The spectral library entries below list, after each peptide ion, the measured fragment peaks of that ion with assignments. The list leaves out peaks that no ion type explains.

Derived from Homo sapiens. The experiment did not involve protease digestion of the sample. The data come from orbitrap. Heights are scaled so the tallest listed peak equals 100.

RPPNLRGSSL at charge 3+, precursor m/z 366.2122
m/z: 112.087 | I: 6 = R-NH3 immonium,
m/z: 132.102 | I: 16 = y1,
m/z: 219.134 | I: 2 = y2,
m/z: 237.135 | I: 3 = b2-NH3,
m/z: 359.211 | I: 3 = b6-NH3^2+,
m/z: 387.721 | I: 2 = b7-NH3^2+,
m/z: 465.256 | I: 5 = b4,
m/z: 519.289 | I: 3 = y5,
m/z: 578.341 | I: 4 = b5,
m/z: 734.441 | I: 7 = b6,
m/z: 850.499 | I: 17 = a8,
m/z: 860.479 | I: 5 = b8-H2O,
m/z: 878.489 | I: 18 = b8,
m/z: 937.532 | I: 100 = a9,
m/z: 947.516 | I: 9 = b9-H2O,
m/z: 965.526 | I: 8 = b9
Probability correct: 99%

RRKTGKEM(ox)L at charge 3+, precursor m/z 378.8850
m/z: 132.102 | I: 8 = y1,
m/z: 148.595 | I: 2 = b2-NH3^2+,
m/z: 157.108 | I: 3 = b2^2+,
m/z: 215.139 | I: 4 = y2-CH4SO,
m/z: 221.156 | I: 2 = b3^2+,
m/z: 355.724 | I: 6 = b6-NH3^2+,
m/z: 419.754 | I: 8 = b7-H2O^2+,
m/z: 420.246 | I: 5 = b7-NH3^2+,
m/z: 582.346 | I: 2 = b5-NH3,
m/z: 710.439 | I: 2 = b6-NH3,
m/z: 727.467 | I: 26 = b6,
m/z: 828.514 | I: 23 = a7,
m/z: 838.502 | I: 10 = b7-H2O,
m/z: 856.510 | I: 28 = b7,
m/z: 939.548 | I: 100 = b8-CH4SO
Probability correct: 99%

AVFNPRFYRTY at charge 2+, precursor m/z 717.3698
m/z: 112.087 | I: 2 = R-NH3 immonium,
m/z: 120.081 | I: 26 = F immonium,
m/z: 136.076 | I: 14 = Y immonium,
m/z: 143.118 | I: 20 = a2,
m/z: 171.113 | I: 10 = b2,
m/z: 182.081 | I: 3 = y1,
m/z: 283.130 | I: 2 = y2,
m/z: 318.181 | I: 3 = b3,
m/z: 467.240 | I: 2 = int. RFY,
m/z: 550.269 | I: 2 = y8-NH3^2+,
m/z: 602.295 | I: 2 = y4,
m/z: 626.834 | I: 1 = b10^2+,
m/z: 749.362 | I: 7 = y5,
m/z: 888.436 | I: 2 = y6-NH3,
m/z: 985.490 | I: 31 = y7-NH3,
m/z: 1002.521 | I: 9 = y7,
m/z: 1099.533 | I: 13 = y8-NH3,
m/z: 1151.611 | I: 8 = b9,
m/z: 1246.601 | I: 18 = y9-NH3,
m/z: 1263.630 | I: 4 = y9,
m/z: 1433.732 | I: 100 = prec
Probability correct: 99%